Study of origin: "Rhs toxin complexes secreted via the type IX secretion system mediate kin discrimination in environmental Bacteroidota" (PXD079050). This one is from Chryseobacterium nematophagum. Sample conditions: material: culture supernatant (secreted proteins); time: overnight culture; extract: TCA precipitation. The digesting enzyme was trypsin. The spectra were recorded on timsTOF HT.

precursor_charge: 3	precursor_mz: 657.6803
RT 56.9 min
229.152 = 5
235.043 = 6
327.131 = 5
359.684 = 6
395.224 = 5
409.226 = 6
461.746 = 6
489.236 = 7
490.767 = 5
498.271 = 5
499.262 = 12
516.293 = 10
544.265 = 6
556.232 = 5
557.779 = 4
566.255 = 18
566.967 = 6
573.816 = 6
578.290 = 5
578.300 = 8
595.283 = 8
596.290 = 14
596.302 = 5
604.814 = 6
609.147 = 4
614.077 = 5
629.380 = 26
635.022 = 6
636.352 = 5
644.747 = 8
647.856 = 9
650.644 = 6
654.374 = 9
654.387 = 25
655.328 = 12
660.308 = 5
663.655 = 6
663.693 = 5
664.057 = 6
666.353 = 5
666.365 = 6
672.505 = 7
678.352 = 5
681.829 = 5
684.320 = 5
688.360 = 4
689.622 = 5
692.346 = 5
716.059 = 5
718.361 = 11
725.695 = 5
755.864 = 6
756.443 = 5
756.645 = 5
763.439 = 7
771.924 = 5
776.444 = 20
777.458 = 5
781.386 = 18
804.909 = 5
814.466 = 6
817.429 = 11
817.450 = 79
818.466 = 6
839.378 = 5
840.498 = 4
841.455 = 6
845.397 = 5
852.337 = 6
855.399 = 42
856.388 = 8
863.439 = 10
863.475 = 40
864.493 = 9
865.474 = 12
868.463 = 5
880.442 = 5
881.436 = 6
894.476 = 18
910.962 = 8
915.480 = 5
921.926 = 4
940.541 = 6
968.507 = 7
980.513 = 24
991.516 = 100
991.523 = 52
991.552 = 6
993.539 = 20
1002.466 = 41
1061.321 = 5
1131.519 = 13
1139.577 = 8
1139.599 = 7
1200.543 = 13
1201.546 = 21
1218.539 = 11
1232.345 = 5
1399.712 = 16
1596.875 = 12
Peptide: TDKPVLYYPLDSWFVK
Estimated probability: 0.90
Also possible: none close
Modifications: none
Molecular formula: C97H139N19O25
Calculated mass: 1970.0190 Da
Error: +0.1 ppm
Share of listed intensity explained: 23%
Bond coverage: 7 of 15
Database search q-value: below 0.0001
Protein: Isoleucine--tRNA ligase (ileS, A0A3M7TE46)
Protein's organism: Chryseobacterium nematophagum
Precursor neutral mass: 1970.019 Da
Order not fixed by the main ion series: T1-L6, S12-F14, V15-K16
Fragment matches: 229.152 [y2-17]; 409.226 [b7^2]; 489.236 [internal YPLD]; 490.767 [b8^2]; 654.387 [b6]; 666.365 [y5]; 781.386 [y6]; 817.450 [b7]; 863.439 [b14^2]; 894.476 [y7]; 980.513 [b8]; 991.523 [y8]